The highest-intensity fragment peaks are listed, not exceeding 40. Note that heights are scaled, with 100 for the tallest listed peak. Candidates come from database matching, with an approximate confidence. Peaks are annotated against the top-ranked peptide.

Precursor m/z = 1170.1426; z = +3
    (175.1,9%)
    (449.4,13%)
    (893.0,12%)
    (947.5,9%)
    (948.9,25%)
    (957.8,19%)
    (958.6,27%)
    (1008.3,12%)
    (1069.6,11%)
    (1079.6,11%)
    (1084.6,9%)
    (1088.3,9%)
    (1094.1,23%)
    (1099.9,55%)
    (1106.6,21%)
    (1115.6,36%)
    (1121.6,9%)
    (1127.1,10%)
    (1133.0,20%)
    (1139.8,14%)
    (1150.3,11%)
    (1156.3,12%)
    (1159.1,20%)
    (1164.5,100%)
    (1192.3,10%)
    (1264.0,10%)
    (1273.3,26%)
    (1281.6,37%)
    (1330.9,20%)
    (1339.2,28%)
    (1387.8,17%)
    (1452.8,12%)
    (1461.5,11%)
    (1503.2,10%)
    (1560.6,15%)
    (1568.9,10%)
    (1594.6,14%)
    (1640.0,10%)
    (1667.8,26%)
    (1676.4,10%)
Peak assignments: 175.1 [y1 +R]; 449.4 [y7++]; 957.8 [y15++]; 1115.6 [y18++ +LSD]; 1281.6 [y21++ +C[+57.0215]GD]; 1339.2 [y22++ +D]; 1008.3 [y25+++ +TED]; 1568.9 [y26++ +N]; 1099.9 [y27+++ +C[+57.0215]]; 947.5 [b8]; 1594.6 [b14]; 1667.8 [b28++]; 948.9 [y15-H2O++]; 1387.8 [y23-H2O++]; 1461.5 [y24++ or b13-H2O]
Peptide call: LVC[+57.0215]NTEDDC[+57.0215]GDLSDEAEC[+57.0215]ENERPPPC[+57.0215]RDR
Certainty: high, 90%
Molecular formula: C135H214N44O58S4
Calculated monoisotopic mass: 3507.4031 Da
Precursor error: +0.8 ppm
Bonds covered: 9 of 28
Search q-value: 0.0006
Taxon: Pogona vitticeps
Residues whose order the peaks leave open: L1-V2, T5-D7, C9-D11, L12-D14, E15-R22, P23-D28

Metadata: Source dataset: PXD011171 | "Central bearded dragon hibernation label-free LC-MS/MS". The sample material stems from Pogona vitticeps. For digestion, trypsin was used. The mass spectrometer used for acquisition was Orbitrap Fusion Lumos. Fragment m/z values are accurate only to about 0.5.